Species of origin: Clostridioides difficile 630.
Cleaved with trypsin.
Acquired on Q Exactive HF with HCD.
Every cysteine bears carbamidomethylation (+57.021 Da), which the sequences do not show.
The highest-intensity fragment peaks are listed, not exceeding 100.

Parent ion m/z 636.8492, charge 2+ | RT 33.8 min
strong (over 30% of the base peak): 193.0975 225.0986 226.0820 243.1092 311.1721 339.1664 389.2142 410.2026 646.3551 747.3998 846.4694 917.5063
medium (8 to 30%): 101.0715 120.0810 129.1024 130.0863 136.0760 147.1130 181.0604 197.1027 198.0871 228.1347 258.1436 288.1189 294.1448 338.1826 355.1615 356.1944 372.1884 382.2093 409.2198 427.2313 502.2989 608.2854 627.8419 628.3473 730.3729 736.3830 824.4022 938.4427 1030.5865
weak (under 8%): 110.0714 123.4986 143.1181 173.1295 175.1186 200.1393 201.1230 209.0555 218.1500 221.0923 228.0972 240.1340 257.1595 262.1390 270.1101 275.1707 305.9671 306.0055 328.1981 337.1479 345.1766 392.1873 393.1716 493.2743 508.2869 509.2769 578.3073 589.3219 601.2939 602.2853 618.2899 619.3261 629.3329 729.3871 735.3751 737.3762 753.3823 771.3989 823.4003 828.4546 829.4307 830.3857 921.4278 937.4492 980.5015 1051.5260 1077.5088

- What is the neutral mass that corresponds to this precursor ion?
  That works out to 1271.684 Da: (m/z − 1.00728) × 2.

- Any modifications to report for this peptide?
  Nope.

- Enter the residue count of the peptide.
  A total of 12 residues.

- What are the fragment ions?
  a1 101.0715
y1-18 129.1024
y1-17 130.0863
y1 147.1130
internal-VT-28 173.1295
internal-NI-28 200.1393
internal-VT 201.1230
b2-18 225.0986
b2-17 226.0820
internal-NI 228.1347
b2 243.1092
y2-18 257.1595
y2-17 258.1436
y2 275.1707
a3 328.1981
b3-18 338.1826
b3-17 339.1664
internal-VTGS 345.1766
b3 356.1944
y3-17 372.1884
y3 389.2142
b4-18 409.2198
b4-17 410.2026
b4 427.2313
y4 502.2989
b5-18 508.2869
b5-17 509.2769
p-18^2+ 627.8419
y6-17 629.3329
y6 646.3551
y7-18 729.3871
y7-17 730.3729
y7 747.3998
b8-18 753.3823
b8 771.3989
y8-18 828.4546
y8 846.4694
y9 917.5063
y10 1030.5865

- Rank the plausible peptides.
  #1 QNIAVTGSINQK (99%)

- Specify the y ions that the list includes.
  y1, y2, y3, y4, y6, y7, y8, y9 and y10.

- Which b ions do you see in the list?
  b2, b3, b4 and b8.